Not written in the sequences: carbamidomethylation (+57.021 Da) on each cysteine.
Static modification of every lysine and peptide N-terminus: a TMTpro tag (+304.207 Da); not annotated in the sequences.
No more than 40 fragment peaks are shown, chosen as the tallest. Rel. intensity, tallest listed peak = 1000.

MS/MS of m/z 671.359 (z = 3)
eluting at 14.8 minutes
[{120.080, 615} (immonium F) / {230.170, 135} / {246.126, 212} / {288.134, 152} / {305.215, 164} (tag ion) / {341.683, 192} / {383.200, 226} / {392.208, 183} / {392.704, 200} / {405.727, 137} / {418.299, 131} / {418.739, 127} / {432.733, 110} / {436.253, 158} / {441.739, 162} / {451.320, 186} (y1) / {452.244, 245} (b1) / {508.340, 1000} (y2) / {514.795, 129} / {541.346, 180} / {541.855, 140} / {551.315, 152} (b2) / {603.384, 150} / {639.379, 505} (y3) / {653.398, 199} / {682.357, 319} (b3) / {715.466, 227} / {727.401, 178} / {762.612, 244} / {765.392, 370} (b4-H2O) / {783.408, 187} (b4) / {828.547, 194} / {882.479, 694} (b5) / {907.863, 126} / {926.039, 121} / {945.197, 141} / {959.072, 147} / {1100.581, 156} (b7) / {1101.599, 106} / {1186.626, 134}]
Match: M[Oxidation]VMTVFACLMGK
Estimated confidence: probable, 85%
Competing matches: MVM[Oxidation]TVFACLMGK (unlikely, 15%)
Modifications: oxidation on M1
Calculated monoisotopic mass: 2011.0624 Da
Explained intensity: 50%
Bonds covered: 9 of 11
Observed mass: 2011.055 Da
Order not fixed by the main ion series: F6-A7, C8-L9

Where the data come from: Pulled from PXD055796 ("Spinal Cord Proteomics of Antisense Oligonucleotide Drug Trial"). The biological material was derived from Homo sapiens. Recorded for this sample: run type: fraction series; material: spinal cord tissue; extract: high-pH reversed-phase peptide fraction; fraction: 62. Cleavage enzyme: trypsin. MS instrument: Orbitrap Astral | fragmentation: HCD.